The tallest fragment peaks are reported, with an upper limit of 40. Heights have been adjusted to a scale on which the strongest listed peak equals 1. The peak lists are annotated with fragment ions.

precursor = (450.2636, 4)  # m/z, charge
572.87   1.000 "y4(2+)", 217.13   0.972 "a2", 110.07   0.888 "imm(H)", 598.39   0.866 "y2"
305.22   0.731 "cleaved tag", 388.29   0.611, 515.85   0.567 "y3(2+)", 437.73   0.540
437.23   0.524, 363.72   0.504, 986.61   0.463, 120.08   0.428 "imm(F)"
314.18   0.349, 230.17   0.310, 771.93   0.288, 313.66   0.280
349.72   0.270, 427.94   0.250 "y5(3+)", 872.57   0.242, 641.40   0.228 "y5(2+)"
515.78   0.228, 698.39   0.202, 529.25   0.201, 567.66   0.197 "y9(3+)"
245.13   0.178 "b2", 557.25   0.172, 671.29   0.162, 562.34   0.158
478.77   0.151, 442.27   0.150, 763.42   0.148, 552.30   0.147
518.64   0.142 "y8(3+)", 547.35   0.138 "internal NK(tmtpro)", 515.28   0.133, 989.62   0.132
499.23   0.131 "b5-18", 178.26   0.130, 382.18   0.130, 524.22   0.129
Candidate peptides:
1. PFGNTHNK(tmtpro)FK(tmtpro) (near certain, 99%)
Chemical formula: C71[13C]14H130N18[15N]4O20 | Mass error: +3.9 ppm | Explained intensity: 50% | Bonds covered: 6 of 9 | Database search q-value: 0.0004 | Source protein: Creatine kinase M-type (Ckm, P07310) | Position in protein: 2-11 | Organism: Mus musculus | Residues the ladder does not order: G3-T5, F9-K10

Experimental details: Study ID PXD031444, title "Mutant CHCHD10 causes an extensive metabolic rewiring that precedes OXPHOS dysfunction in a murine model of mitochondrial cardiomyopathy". Source species: Mus musculus. The sample: material: heart. The protein sample was treated with trypsin for digestion. Which instrument and fragmentation? Orbitrap Fusion Lumos and HCD.